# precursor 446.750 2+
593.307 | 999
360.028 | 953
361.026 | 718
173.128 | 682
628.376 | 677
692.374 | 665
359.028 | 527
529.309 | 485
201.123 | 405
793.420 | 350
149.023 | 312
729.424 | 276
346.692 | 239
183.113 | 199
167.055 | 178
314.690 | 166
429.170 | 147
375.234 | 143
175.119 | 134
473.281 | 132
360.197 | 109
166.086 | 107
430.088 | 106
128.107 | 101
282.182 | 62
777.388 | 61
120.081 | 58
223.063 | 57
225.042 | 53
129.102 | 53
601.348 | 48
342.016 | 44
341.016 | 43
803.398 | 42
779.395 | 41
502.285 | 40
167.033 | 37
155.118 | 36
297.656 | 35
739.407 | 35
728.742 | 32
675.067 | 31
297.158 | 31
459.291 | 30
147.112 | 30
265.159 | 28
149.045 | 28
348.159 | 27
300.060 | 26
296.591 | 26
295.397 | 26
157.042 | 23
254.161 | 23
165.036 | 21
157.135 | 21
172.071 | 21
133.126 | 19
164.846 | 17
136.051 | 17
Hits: {"VTVM[+15.9949]ASLR": "75%"}
Peak assignments:
m/z 593.31: y5
m/z 173.13: a2
m/z 628.38: y6-CH4SO
m/z 692.37: y6
m/z 529.31: y5-CH4SO
m/z 201.12: b2
m/z 793.42: y7
m/z 729.42: y7-CH4SO
m/z 346.69: y6^2+
m/z 183.11: b2-H2O
m/z 314.69: y6-CH4SO^2+
m/z 375.23: y3
m/z 175.12: y1
m/z 282.18: b3-H2O
m/z 297.16: y5^2+
m/z 265.16: y5-CH4SO^2+
m/z 348.16: internal-TVM[+15.9949]

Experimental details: The sample analysed here came from Homo sapiens. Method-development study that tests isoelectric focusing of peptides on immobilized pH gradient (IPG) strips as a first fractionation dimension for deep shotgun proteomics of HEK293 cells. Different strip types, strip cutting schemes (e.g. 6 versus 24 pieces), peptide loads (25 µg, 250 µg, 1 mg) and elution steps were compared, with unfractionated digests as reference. Conditions of this sample: run type: fraction series; strain: HEK293; material: cells; fraction: 20. The experiment used HCD for fragmentation.